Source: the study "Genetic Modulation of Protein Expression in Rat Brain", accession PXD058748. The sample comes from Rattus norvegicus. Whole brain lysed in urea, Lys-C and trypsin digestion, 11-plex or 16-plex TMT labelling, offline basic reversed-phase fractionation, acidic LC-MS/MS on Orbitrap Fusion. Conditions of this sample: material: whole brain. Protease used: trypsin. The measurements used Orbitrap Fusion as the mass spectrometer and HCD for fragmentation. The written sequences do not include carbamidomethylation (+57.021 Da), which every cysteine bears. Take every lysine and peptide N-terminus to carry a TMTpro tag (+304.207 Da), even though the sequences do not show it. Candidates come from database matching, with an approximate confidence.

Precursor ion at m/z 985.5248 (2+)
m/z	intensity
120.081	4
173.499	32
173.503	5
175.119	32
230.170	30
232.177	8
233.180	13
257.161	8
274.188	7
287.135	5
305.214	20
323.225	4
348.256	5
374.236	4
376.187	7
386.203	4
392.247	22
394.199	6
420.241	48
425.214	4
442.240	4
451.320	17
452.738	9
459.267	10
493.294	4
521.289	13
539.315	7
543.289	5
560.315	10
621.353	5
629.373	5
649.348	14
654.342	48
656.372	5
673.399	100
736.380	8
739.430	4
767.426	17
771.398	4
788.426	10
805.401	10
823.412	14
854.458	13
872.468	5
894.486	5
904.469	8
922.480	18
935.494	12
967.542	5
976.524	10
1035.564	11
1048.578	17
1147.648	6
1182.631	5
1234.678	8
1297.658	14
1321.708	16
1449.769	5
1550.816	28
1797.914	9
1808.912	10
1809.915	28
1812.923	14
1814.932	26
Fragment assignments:
y1 +R 175.119
y2 +V 274.188
y4 +GQ 459.267
y5 +T 560.315
y6 +I 673.399
y7 +D 788.426
y8 +F 935.494
y9 +L 1048.578
y10 +V 1147.648
y11 +S 1234.678
y12 +S 1321.708
y13 +Q 1449.769
y14 +T 1550.816
b1 +D 420.241
b2 +T 521.289
b3 +Q 649.348
b4 +S 736.380
b5 +S 823.412
b6 +V 922.480
b7 +L 1035.564
b8 +F 1182.631
b9 +D 1297.658
y2-NH3 257.161
y4-NH3 442.240
y5-NH3 543.289
y6-NH3 656.372
y7-NH3 771.398
y7-NH3²⁺ 386.203
b5-H2O 805.401
b6-H2O 904.469
a1 392.247
a2 493.294
a3 621.353
a6 894.486
parent-H2O²⁺ 976.524
int. TGQ 287.135
int. LFD 376.187
F immonium 120.081
tag ion 305.214
Shortlist:
  DTQSSVLFDITGQVR (confidence 0.99)
Molecular formula: C79[13C]7H141N21[15N]2O29; Monoisotopic mass: 1969.0441 Da; Mass error: -4.6 ppm; Share of listed intensity explained: 62%; Backbone bonds with an ion: 13 of 14; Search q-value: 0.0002; Source protein: Major vault protein (Mvp, Q62667); Position in protein: 68-82; Precursor neutral mass: 1969.035 Da